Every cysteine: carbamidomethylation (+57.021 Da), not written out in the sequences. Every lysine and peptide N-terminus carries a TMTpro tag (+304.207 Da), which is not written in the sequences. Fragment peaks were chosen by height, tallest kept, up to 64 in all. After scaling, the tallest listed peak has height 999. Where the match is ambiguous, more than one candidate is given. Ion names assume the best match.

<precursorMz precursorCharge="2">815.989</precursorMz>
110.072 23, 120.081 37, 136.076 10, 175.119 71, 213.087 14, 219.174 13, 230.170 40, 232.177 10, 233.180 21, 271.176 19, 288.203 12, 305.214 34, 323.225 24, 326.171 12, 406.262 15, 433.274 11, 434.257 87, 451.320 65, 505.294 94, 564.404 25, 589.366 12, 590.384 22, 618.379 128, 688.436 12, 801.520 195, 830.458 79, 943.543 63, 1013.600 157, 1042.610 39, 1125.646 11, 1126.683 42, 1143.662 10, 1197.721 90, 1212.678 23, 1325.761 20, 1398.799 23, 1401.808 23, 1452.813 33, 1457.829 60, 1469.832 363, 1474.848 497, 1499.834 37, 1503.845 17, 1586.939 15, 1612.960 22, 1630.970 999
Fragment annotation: y1+ = 175.119, y2+ = 288.203, y5+ = 589.366, y6+ = 688.436, y7+ = 801.520, y9+ = 1013.600, y10+ = 1126.683, y11+ = 1197.721, b1+ = 434.257, b2+ = 505.294, b3+ = 618.379, b5+ = 830.458, b6+ = 943.543, b7+ = 1042.610, b8+ = 1143.662, y2-NH3+ = 271.176, b8-H2O+ = 1125.646, b9-H2O+ = 1212.678, b10-H2O+ = 1325.761, a1+ = 406.262, a3+ = 590.384, parent+ = 1630.970, LPD internal = 326.171, cleaved tag = 305.214
Hits: {"EALPDIVTSIIR": "almost certain, 99%"}
Elemental formula: C67[13C]7H128N16[15N]2O22; Calculated mass: 1629.9626 Da; Explained intensity: 62%; Bond coverage: 9 of 11; Source protein: Lon protease homolog 2, peroxisomal (LONP2, A0A9F2QVX0); Organism: Python bivittatus; Order not shown by the fragments: P4-D5, S9-I10

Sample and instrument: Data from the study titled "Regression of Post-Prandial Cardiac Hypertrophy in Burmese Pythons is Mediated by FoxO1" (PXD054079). This one is from Python bivittatus. Sample details: material: heart ventricle tissue; mixed: pooled feeding timepoints (TMT multiplex). Proteolysis was carried out with trypsin. Note that the instrument was Q Exactive HF-X. These are deconvoluted peaks, so an ion of higher charge, the precursor included, can appear at its 1+ m/z.